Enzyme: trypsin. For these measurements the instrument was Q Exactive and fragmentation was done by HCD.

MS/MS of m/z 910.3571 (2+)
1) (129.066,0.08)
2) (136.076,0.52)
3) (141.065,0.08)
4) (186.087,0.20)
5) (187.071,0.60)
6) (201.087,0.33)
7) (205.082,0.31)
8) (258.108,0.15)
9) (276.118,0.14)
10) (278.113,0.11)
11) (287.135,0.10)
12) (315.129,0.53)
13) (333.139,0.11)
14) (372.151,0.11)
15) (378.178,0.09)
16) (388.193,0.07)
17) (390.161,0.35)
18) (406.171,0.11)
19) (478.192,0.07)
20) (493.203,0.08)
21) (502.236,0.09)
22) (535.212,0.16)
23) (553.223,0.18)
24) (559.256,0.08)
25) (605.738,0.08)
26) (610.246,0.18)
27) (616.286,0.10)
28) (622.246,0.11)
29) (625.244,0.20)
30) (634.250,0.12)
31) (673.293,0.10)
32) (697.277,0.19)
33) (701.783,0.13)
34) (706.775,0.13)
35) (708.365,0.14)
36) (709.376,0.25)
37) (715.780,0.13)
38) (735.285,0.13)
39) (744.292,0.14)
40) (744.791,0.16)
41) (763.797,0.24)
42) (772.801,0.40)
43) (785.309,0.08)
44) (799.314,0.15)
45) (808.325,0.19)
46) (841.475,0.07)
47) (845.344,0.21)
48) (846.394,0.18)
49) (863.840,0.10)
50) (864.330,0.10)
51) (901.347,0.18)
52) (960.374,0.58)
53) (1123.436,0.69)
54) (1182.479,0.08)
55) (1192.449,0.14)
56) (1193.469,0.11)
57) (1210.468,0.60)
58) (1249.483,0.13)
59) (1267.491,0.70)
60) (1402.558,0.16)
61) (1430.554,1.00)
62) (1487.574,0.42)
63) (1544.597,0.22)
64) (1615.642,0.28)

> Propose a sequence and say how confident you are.
1) RGSSGGGGGGDDYSGYGGAEG	99%

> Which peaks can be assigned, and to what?
int. GA (129.07), Y immonium (136.08), int. GGA (186.09), y2-H2O (187.07), int. AE (201.09), y2 (205.08), y3-H2O (258.11), y3 (276.12), int. GYG (278.11), y4-H2O (315.13), y4 (333.14), y5-H2O (372.15), b4 (388.19), y5 (390.16), b6 (502.24), y6-H2O (535.21), y6 (553.22), b7 (559.26), b14++ (605.74), y7 (610.25), b15-H2O++ (625.24), b15++ (634.25), y8 (697.28), b16-H2O++ (706.78), b16++ (715.78), b17-H2O++ (735.29), b17++ (744.29), b17++ isotope (744.79), b18-H2O++ (763.80), b18++ (772.80), b19-H2O++ (799.31), b19++ (808.33), b11 (845.34), b20-H2O++ (863.84), b20-NH3++ (864.33), precursor-H2O++ (901.35), b12 (960.37), b13 (1123.44), a14 (1182.48), b14-H2O (1192.45), b14 (1210.47), b15-H2O (1249.48), b15 (1267.49), a16 (1402.56), b16 (1430.55), b17 (1487.57), b18 (1544.60), b19 (1615.64)

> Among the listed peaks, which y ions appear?
y2, y3, y4, y5, y6, y7 and y8.

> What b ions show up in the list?
b4, b6, b7, b11, b12, b13, b14, b15, b16, b17, b18 and b19.

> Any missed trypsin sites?
1, C-terminal to R1.